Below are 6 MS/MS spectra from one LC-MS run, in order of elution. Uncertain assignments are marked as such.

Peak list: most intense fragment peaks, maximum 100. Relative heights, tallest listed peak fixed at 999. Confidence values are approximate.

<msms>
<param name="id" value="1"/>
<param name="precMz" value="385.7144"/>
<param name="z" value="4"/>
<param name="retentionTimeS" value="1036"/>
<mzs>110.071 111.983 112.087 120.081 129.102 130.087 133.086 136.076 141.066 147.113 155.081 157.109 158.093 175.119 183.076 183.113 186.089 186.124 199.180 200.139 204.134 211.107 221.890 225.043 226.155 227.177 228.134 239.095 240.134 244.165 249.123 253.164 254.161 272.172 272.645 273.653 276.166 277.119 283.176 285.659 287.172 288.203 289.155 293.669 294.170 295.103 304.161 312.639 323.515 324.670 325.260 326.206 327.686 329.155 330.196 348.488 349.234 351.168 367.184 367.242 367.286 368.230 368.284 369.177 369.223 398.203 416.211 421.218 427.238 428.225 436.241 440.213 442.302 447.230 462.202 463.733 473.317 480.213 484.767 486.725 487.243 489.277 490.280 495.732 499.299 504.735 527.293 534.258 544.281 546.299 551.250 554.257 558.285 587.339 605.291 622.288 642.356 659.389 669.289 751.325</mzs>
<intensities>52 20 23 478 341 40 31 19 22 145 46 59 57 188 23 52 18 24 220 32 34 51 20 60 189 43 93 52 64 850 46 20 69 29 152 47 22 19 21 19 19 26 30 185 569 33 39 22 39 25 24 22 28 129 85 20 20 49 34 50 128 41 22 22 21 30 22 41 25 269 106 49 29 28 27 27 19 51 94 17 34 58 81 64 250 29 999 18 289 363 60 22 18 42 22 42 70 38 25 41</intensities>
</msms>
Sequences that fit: no peptide assigned

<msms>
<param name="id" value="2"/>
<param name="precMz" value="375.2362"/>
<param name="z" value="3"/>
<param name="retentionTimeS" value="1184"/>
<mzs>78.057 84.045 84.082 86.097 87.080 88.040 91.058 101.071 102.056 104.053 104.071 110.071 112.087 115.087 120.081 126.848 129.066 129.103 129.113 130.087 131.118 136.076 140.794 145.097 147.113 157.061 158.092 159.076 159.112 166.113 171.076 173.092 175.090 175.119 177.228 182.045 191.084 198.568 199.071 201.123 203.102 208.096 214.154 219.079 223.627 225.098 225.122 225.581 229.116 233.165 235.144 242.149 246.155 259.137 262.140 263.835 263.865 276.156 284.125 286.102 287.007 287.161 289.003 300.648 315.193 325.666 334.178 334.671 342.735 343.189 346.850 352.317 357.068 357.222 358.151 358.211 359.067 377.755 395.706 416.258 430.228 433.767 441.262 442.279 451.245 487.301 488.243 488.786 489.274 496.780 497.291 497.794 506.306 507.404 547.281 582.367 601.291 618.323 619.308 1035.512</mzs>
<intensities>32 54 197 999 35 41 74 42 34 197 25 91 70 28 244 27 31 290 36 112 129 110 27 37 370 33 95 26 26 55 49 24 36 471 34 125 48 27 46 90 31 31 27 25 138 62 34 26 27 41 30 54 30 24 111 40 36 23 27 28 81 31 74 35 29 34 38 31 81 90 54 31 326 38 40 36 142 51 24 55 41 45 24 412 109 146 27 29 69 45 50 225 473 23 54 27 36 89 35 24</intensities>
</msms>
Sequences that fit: no peptide assigned

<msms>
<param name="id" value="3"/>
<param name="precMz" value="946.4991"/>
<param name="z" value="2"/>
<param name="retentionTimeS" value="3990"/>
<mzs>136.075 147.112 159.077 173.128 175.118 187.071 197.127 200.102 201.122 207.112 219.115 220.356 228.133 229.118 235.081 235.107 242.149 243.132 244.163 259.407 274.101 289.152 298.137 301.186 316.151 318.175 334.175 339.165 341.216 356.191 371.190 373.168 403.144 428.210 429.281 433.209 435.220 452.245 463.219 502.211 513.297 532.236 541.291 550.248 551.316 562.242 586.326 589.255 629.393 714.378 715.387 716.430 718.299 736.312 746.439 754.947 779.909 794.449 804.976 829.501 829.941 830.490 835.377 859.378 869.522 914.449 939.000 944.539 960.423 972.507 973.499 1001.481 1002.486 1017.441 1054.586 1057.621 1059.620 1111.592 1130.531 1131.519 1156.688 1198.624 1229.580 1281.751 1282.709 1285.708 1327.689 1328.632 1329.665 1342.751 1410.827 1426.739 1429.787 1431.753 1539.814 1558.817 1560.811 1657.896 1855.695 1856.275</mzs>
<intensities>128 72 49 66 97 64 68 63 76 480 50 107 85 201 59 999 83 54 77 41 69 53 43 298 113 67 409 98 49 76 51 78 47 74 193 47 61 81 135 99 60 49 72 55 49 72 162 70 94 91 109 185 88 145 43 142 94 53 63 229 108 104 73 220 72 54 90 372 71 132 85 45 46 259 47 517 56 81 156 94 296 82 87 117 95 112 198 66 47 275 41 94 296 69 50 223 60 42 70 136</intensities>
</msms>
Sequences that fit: no peptide assigned

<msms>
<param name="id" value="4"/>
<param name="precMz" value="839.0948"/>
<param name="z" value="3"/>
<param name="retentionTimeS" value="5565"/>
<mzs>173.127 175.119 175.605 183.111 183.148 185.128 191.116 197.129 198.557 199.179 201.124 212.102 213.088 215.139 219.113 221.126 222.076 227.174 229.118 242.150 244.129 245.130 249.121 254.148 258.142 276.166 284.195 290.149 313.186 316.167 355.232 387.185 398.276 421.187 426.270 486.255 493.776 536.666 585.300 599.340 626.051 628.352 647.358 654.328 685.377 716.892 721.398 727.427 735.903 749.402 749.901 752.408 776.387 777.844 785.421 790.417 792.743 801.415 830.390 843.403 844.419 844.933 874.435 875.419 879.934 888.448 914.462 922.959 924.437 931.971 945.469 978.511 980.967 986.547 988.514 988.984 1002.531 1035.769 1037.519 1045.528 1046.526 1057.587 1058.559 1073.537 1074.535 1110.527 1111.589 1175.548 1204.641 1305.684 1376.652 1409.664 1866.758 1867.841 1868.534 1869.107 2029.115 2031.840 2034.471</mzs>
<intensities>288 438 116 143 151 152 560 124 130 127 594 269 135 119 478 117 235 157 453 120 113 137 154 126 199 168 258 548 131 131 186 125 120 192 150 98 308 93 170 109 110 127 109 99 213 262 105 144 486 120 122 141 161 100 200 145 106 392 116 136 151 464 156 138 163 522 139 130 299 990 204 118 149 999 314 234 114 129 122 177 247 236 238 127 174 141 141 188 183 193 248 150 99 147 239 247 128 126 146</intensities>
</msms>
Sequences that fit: unassigned

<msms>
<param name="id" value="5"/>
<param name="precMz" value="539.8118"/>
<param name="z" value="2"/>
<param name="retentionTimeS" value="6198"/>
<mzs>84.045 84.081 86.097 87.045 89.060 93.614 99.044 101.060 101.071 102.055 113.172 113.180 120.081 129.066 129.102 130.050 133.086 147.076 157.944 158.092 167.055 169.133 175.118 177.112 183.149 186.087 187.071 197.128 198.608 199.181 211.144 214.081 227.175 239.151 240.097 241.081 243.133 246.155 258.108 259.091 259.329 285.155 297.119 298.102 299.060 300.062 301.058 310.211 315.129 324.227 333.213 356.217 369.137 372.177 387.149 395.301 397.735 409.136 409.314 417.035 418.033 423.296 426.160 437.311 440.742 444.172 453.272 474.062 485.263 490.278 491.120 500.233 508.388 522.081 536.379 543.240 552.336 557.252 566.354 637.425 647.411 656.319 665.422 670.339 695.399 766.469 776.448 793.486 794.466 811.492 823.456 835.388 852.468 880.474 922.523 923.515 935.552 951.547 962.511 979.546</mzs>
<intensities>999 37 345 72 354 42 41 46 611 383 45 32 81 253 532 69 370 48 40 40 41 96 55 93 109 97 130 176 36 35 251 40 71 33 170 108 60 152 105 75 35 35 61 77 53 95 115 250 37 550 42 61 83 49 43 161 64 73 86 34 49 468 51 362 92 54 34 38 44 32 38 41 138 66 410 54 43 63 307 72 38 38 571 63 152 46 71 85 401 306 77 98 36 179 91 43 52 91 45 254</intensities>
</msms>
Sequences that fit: no confident match

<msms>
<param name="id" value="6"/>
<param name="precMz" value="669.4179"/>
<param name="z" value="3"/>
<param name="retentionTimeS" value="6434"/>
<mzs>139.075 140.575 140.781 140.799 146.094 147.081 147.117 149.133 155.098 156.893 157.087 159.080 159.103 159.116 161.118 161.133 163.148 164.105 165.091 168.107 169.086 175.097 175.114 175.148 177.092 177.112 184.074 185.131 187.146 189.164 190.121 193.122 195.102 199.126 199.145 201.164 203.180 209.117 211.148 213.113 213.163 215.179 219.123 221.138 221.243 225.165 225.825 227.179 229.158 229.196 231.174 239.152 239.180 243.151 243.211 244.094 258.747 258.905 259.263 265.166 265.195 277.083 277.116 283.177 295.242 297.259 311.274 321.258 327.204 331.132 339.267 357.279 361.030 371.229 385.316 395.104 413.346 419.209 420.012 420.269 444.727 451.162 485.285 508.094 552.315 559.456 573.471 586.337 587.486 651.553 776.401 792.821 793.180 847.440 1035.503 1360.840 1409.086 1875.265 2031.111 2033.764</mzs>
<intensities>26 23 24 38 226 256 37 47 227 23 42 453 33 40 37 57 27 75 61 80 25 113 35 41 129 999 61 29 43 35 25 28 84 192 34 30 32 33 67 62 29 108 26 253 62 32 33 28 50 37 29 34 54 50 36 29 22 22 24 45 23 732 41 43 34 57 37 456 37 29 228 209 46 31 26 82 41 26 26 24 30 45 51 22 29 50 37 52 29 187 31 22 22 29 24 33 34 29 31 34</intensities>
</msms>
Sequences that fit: none found

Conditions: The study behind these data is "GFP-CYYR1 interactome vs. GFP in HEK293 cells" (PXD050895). This sample is of Homo sapiens origin. The sample: strain: HEK293; material: cell lysate; extract: GFP-Trap affinity pull-down. The proteins were cleaved with trypsin. MS/MS on Q Exactive HF-X, fragmentation by HCD.